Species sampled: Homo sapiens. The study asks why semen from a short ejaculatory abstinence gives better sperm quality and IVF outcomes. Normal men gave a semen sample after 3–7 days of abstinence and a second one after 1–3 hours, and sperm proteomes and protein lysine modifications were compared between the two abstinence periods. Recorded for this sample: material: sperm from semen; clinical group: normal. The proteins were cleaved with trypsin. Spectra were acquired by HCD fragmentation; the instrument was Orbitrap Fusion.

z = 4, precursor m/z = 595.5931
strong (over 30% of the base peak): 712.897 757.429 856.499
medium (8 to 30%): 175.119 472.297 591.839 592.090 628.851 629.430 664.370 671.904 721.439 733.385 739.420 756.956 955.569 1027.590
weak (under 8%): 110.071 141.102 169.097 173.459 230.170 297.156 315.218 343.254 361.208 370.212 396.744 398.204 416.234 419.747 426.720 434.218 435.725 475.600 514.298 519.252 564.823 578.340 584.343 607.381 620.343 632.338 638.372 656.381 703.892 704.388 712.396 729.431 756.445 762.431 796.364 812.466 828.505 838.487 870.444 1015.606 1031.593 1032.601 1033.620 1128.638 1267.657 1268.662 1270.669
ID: [TMT6plex]-IEPSTVVPAQTPWDK[TMT6plex]PR
P(correct): 99%
Mass error: +2.9 ppm; Cleavages seen: 12 of 16; From protein: Presequence protease, mitochondrial (PITRM1, Q5JRX3); Residues: 291-307; Taxon: Homo sapiens; Observed mass: 2378.343 Da; Order taken from the database: P3-S4, P12-D14, K15-P16
Assignments:
int(PA-CO) 141.10
int(PA) 169.10
y1 175.12
tag ion 230.17
int(PAQ) 297.16
y3^2 315.22
b1 343.25
int(PAQT) 398.20
b2 472.30
y10^3 475.60
y6^2 514.30
y7^2 564.82
y8-NH3^2 620.34
y8^2 628.85
y3 629.43
b4-H2O 638.37
b4 656.38
y9^2 664.37
y10-H2O^2 703.89
y10-NH3^2 704.39
y10^2 712.90
a5 729.43
b5-H2O 739.42
b5 757.43
y11^2 762.43
a6 828.51
b6-H2O 838.49
b6 856.50
b7 955.57
y6 1027.59
y7 1128.64